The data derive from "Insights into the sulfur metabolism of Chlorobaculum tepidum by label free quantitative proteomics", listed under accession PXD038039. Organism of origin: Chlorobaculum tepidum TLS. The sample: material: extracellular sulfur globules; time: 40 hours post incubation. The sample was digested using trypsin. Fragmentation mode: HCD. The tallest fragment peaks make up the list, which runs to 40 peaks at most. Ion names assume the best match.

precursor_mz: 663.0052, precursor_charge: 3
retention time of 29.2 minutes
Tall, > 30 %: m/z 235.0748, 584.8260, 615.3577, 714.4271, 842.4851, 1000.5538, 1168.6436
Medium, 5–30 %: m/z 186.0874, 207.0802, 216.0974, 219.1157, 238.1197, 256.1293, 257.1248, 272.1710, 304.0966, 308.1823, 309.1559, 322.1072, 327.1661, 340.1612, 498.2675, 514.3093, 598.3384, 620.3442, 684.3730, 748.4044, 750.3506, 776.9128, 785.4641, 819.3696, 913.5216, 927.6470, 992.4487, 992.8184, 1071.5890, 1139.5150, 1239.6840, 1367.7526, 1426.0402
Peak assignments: 272.1710: y2+ +PR; 514.3093: y5+ +GGK; 615.3577: y6+ +T; 308.1823: y6++; 714.4271: y7+ +V; 785.4641: y8+ +A; 842.4851: y9+ +G; 913.5216: y10+ +A; 1000.5538: y11+ +S; 1071.5890: y12+ +A; 1168.6436: y13+ +P; 584.8260: y13++; 1239.6840: y14+ +A; 620.3442: y14++; 684.3730: y16++ +GA; 748.4044: y17++ +Q; 776.9128: y18++ +G; 235.0748: b2+ +M[Oxidation]S; 322.1072: b3+ +S; 819.3696: b9+; 304.0966: b3-H2O+; 207.0802: a2+; 186.0874: int(GQ); 216.0974: int(SAG); 238.1197: int(PAS-H2O); 256.1293: int(PAS); 257.1248: int(QGA); 327.1661: int(APAS)
Best candidate: M[Oxidation]SSLGQGAAPASAGAVTGGKPR
How sure: 0.99
Close rivals: nothing close
Modified residues: oxidation on M1
Formula: C81H139N27O29S
Theoretical neutral mass: 1985.9953 Da
Error: -0.8 ppm
Matched intensity: 86%
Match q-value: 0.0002
Protein match: Cytochrome b6-f complex iron-sulfur subunit (petC, Q9F722)
Neutral mass: 1985.994 Da
Order not fixed by the main ion series: M1-S2, G7-A8, G18-K20, P21-R22